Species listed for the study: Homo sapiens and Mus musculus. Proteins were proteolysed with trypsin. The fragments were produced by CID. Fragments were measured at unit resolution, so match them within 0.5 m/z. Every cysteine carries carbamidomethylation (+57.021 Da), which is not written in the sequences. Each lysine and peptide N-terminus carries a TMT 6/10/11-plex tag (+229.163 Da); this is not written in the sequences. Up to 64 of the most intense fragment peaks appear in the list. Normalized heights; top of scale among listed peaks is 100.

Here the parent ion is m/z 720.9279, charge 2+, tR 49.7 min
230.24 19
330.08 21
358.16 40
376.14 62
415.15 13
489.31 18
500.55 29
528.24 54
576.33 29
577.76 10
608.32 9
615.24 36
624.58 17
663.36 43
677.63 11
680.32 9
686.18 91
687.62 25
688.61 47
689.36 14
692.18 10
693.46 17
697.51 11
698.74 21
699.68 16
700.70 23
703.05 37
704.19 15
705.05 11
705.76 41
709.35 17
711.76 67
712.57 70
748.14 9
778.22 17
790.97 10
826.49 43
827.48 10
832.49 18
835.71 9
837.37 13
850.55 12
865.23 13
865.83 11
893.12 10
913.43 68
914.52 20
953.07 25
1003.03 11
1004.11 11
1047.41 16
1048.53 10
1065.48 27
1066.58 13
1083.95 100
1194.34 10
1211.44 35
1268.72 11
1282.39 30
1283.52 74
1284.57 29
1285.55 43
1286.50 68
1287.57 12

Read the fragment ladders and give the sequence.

The precursor ion at m/z 720.9279 carries charge 2+, so its neutral mass is 1439.841 Da.

y series (read from the C-terminus; start 19.018, water plus a proton):
y1 376.14: +357.12 = K(+229.16)
y2 489.31: +113.17 = L/I
y3 576.33: +87.02 = S
y4 663.36: +87.03 = S
y5 826.49: +163.13 = Y
y6 913.43: +86.94 = S
From the end of the y ladder to the whole peptide (MH+): 527.42 = unidentified residues

The b ladder begins at 1.007 (a proton) and is read from the N-terminus:
b1 358.16: +357.15 = Q with the terminal +229.16
b2 415.15: +56.99 = G
b3 528.24: +113.09 = L/I
b4 615.24: +87.00 = S
b5 778.22: +162.98 = Y
b? 1065.48: +287.26 = a gap (could be M + R, or T + W, in either order)
MH+ minus water minus the last b ion: 357.36 = K(+229.16)

So the match is QGLSYSSLK, and its mass works out to 1439.839 Da. The ladders do not distinguish L from I.

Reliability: 99%
Assigned peaks:
a1: 330.08
b1: 358.16
y1: 376.14
b2: 415.15
y2: 489.31
b3: 528.24
y3: 576.33
b4: 615.24
y4: 663.36
precursor-H2O^2: 711.76
b5: 778.22
y5: 826.49
y5 13C: 827.48
a6: 837.37
y6: 913.43
y6 13C: 914.52
b8-H2O: 1047.41
b8-H2O 13C: 1048.53
b8: 1065.48
b8 13C: 1066.58